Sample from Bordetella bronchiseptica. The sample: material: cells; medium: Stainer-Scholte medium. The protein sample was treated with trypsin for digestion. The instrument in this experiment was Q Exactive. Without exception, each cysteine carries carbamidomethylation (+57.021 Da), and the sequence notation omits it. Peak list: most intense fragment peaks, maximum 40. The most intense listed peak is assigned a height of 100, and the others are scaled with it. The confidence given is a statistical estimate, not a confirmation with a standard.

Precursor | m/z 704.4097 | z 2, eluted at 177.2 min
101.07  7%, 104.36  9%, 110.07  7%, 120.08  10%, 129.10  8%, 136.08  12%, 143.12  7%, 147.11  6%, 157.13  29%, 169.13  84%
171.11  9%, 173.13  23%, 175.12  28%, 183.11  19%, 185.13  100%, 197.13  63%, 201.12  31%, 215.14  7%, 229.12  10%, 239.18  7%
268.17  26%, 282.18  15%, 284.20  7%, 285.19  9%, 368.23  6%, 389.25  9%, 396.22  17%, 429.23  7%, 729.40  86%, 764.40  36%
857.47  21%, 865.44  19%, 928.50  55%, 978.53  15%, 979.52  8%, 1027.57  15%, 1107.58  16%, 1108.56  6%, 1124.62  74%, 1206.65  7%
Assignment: IAVPVAQPATWVR (near certain)
Modifications: none; Calculated mass: 1406.8034 Da; Precursor mass error: +1.0 ppm; Share of listed intensity explained: 68%; Cleavages seen: 7 of 12; Protein match: Flagellar brake protein YcgR (ycgR, A0ABR4R905); Protein positions: 123-135; Taxon: Bordetella bronchiseptica; Measured neutral mass: 1406.805 Da
Identified fragments: 175.12 y(1), 729.40 y(6), 857.47 y(7), 429.23 y(7)^2+, 928.50 y(8), 1027.57 y(9), 1124.62 y(10), 185.13 b(2), 284.20 b(3), 157.13 a(2), 143.12 int(AV-CO), 169.13 int(VP-CO), 171.11 int(AV), 197.13 int(VP), 268.17 int(AVP), 396.22 int(PVAQ), 101.07 imm(Q)